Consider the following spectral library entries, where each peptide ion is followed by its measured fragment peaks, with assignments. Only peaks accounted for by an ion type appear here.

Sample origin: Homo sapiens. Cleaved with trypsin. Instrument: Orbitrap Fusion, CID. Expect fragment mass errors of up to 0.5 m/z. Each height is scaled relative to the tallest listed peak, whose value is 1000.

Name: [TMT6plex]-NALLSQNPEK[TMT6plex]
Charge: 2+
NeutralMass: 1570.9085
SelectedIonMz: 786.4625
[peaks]
602.36[1000] "y3"
931.44[966] "y6"
970.53[786] "b7"
528.27[780] "b3"
641.39[779] "b4"
1044.53[767] "y7"
376.25[497] "y1"
415.23[445] "b2"
716.37[445] "y4"
1196.58[417] "b9"
856.43[377] "b6"
728.40[374] "b5"
1157.61[307] "y8"
777.32[231] "parent-H2O^2+"
344.17[222] "b1"
529.23[219] "b3 M+1"
1228.61[205] "y9"
838.42[199] "b6-H2O"
844.36[190] "y5"
971.53[163] "b7 M+1"
387.24[154] "a2"
500.31[114] "a3"
932.39[108] "y6 M+1"
1197.64[100] "b9 M+1"
642.21[87] "b4 M+1"
END
Probability: 99%